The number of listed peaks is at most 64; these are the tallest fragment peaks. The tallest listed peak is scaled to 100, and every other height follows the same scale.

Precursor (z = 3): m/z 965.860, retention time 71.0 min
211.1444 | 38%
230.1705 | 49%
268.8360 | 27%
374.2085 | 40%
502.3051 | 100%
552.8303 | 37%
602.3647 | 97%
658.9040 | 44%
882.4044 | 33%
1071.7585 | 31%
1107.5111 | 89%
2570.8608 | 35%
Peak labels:
mz,ion
211.14,IP internal
230.17,whole tag
374.21,PLY internal
502.31,b5^2+
552.83,b6^2+
602.36,b7^2+
658.90,b8^2+
882.40,y5
1107.51,y7
What it could be: {"(+229.16)-FK(+229.16)PGDTVIPLYVPQC(+57.02)GEC(+57.02)K(+229.16)": "90%"}
PTMs: a TMT 6/10/11-plex tag on the N-terminus, a TMT 6/10/11-plex tag on K2, carbamidomethylation on C15, carbamidomethylation on C18 and a TMT 6/10/11-plex tag on K19
Monoisotopic mass: 2894.5643 Da
Matched intensity: 85%
Backbone bonds with an ion: 6 of 18
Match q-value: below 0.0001
Precursor neutral mass: 2894.558 Da

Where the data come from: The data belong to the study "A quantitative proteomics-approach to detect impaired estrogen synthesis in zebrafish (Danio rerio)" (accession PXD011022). Organism of origin: Danio rerio. The sample: material: testis; time: 21 days exposure. The digestion used trypsin. Measurements were performed with Q Exactive as the instrument.